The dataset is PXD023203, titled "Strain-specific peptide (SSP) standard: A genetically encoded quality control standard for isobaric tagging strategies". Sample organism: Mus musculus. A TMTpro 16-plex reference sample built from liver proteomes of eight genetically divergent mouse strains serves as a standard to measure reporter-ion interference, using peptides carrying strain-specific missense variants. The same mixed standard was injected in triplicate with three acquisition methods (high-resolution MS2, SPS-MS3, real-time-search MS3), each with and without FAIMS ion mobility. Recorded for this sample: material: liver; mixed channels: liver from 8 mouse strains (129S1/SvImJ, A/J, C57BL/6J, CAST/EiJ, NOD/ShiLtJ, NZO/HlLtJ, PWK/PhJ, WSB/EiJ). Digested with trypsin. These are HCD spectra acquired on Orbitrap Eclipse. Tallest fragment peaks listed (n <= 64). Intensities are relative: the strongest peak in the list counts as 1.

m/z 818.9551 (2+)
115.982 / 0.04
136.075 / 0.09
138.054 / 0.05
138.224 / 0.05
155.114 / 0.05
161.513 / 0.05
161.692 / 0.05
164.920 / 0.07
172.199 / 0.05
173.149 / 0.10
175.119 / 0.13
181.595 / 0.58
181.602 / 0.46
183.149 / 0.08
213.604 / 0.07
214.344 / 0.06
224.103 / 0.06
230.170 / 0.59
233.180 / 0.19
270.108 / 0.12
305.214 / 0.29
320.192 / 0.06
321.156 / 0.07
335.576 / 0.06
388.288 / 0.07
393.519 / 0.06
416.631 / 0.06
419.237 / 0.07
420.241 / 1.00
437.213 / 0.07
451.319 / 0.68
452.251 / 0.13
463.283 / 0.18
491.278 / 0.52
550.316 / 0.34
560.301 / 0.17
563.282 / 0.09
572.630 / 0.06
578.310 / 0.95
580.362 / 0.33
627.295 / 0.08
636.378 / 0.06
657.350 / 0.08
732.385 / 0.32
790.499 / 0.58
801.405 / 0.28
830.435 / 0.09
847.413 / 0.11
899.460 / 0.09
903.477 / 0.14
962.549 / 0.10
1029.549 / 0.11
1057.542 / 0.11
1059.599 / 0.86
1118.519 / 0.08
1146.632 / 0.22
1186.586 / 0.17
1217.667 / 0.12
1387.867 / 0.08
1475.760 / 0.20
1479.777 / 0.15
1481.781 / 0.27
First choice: [+304.2071]-DASPGS[+27.9949]PLEK[+304.2071]
Probability: 90%
Runners-up: none found
Modifications: a TMTpro tag on the N-terminus, formylation on S6 and a TMTpro tag on K10; Explained intensity: 59%; Backbone bonds with an ion: 8 of 9; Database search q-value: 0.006; Species: Mus musculus; Neutral mass: 1635.896 Da; Residues whose order the peaks leave open: P7-L8
Peak labels: b1 420.241, b3 578.310, y7 1059.599, y1 451.319, y4 790.499, b2 491.278, a3 550.316, y2 580.362, b5 732.385, cleaved tag 305.214, y8 1146.632, a2 463.283, b9 1186.586, b3-H2O 560.301, y9 1217.667, internal-PGS[+27.9949] 270.108, b6 847.413, a8 1029.549, b8 1057.542, y6 962.549, b4-H2O 657.350